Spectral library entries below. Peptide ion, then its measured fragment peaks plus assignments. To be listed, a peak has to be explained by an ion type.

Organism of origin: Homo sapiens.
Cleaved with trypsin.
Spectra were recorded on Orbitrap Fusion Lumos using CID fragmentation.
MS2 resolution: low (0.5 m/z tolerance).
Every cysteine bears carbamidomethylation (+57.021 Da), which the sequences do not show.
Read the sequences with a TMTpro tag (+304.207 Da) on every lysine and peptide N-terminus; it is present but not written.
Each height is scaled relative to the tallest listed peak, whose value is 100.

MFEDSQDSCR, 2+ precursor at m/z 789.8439
422.18 59 y3
436.30 20 b1
583.34 9 b2
712.38 18 b3
752.33 100 y6
753.28 15 y6 M+1
780.89 21 p-18^2+
827.40 91 b4
828.39 15 b4 M+1
867.35 19 y7
914.47 7 b5
996.38 8 y8
1042.52 9 b6
1143.46 32 y9
1144.44 6 y9 M+1
1157.57 95 b7
1158.54 18 b7 M+1
1404.62 8 b9
Confidence: 99%